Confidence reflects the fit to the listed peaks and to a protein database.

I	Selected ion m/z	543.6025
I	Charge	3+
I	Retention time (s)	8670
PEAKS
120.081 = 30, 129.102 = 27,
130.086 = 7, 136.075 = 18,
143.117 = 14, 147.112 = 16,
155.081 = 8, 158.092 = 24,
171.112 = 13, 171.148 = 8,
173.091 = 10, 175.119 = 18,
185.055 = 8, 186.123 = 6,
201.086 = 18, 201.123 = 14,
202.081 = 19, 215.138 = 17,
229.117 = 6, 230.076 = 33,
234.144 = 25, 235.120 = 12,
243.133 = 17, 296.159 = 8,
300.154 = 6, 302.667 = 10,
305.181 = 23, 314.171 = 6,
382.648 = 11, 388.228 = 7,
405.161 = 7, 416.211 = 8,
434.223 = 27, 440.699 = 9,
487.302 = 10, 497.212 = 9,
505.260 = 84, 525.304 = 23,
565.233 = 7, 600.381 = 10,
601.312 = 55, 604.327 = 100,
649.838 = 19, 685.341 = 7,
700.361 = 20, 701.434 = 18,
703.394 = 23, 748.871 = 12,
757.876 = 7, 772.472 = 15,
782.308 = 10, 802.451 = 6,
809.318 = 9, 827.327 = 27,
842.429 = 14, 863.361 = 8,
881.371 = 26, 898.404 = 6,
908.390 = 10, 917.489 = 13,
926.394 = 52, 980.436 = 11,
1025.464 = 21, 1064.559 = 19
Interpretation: (cam)-GDTPHFDVVVAEASK (confidence 80%); or GD(cam)TPHFDVVVAEASK (confidence 5%)
Neutral mass: 1627.786 Da
Explained peaks (first sequence):
- F immonium, 120.081
- y1-H2O, 129.102
- y1-NH3, 130.086
- VA-CO internal, 143.117
- y1, 147.112
- VA internal, 171.112
- AE-CO internal, 173.091
- AE internal, 201.086
- a2, 202.081
- b2, 230.076
- y2, 234.144
- PH internal, 235.120
- VAE internal, 300.154
- y6 2+, 302.667
- y3, 305.181
- DVV internal, 314.171
- b7-H2O 2+, 405.161
- y4-H2O, 416.211
- y4, 434.223
- PHFD internal, 497.212
- y5, 505.260
- b5, 565.233
- y11 2+, 601.312
- y6, 604.327
- y12 2+, 649.838
- y13 2+, 700.361
- y7, 703.394
- y14-H2O 2+, 748.871
- y14 2+, 757.876
- b7-H2O, 809.318
- b7, 827.327
- a8, 898.404
- b8-H2O, 908.390
- y9, 917.489
- b8, 926.394
- b9, 1025.464
- y10, 1064.559

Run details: Recorded for this sample: organism: Synechococcus; treatment: cyanophage infection. Digestion enzyme: trypsin. Which instrument and fragmentation? Q Exactive and HCD.